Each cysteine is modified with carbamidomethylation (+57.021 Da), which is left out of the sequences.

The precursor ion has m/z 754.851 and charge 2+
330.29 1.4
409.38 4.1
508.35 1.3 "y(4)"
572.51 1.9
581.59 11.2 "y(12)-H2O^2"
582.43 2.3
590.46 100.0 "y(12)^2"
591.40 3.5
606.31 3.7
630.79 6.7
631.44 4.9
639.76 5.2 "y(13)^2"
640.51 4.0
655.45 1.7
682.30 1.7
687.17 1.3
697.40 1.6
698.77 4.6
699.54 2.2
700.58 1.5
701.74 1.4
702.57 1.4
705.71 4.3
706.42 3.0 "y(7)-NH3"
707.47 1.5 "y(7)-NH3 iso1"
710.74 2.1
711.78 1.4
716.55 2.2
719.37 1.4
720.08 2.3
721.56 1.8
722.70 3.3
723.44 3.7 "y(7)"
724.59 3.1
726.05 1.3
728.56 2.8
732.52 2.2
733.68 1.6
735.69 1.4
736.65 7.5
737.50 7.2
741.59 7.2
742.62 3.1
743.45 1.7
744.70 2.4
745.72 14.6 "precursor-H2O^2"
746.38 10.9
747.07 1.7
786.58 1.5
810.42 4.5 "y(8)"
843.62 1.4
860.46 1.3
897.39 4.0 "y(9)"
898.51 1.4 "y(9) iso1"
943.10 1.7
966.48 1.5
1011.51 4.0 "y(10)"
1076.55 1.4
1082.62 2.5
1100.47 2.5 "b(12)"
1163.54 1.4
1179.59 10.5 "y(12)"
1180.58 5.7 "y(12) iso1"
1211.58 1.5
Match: DDVPANSSGGTVFSR
How sure: 0.99
Calculated monoisotopic mass: 1507.6903 Da
Matched intensity: 56%
Cleavages seen: 8 of 14
Measured neutral mass: 1507.687 Da
Order not fixed by the main ion series: P4-A5, G9-T11, F13-R15

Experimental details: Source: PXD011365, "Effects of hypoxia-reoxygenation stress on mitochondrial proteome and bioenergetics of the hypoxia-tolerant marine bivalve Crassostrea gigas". The sample originates from Magallana gigas. Sample details: material: gill mitochondria; extract: phosphoprotein-enriched mitochondrial proteins. Digest: trypsin. Fragment m/z values are accurate only to about 0.5.